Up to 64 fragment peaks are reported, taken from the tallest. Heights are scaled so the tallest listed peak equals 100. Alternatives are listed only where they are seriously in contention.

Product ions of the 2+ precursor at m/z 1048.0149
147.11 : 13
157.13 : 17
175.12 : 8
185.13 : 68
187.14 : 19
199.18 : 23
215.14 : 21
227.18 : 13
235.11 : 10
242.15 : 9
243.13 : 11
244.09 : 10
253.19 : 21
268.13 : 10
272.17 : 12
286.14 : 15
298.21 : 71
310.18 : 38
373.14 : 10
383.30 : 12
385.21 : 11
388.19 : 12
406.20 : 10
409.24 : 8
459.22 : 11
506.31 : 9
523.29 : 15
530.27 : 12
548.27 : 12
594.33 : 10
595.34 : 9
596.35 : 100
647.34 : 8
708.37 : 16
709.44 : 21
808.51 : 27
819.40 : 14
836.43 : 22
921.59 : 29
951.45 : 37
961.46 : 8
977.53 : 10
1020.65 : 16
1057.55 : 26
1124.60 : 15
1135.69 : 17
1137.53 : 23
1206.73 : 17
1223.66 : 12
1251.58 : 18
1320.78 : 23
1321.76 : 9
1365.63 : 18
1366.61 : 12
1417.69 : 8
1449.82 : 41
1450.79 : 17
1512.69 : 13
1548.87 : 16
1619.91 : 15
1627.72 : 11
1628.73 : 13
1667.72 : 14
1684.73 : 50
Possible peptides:
1. LALIGDFNNWDQNANVYK [very high]
PTMs: none; Elemental formula: C95H139N25O29; Explained intensity: 41%; Cleavages seen: 16 of 17; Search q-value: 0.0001; Observed mass: 2094.015 Da
Labelled peaks:
147.11 y(1) +K
310.18 y(2) +Y
409.24 y(3) +V
523.29 y(4) +N
594.33 y(5) +A
708.37 y(6) +N
836.43 y(7) +Q
951.45 y(8) +D
1137.53 y(9) +W
1251.58 y(10) +N
1365.63 y(11) +N
1512.69 y(12) +F
1627.72 y(13) +D
1684.73 y(14) +G
185.13 b(2) +LA
298.21 b(3) +L
819.40 y(7)-NH3
1667.72 y(14)-NH3
157.13 a(2)
286.14 internal-IGD
1628.73 y(13) iso1
Probable second peptide in the scan: ELYAAVENADVIVIPAGVPR/2 at m/z 1048.57, with y(1) 175.12, b(2) 243.13, y(2) 272.17, b(3) 406.20, b(5) 548.27, y(6) 596.35, b(6) 647.34, y(8) 808.51, y(9) 921.59, b(9) 961.46, y(10) 1020.65, y(11) 1135.69, y(12) 1206.73, y(15) 1548.87, y(16) 1619.91

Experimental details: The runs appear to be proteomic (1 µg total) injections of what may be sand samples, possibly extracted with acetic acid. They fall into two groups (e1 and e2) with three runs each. enzyme=trypsin. These are HCD spectra.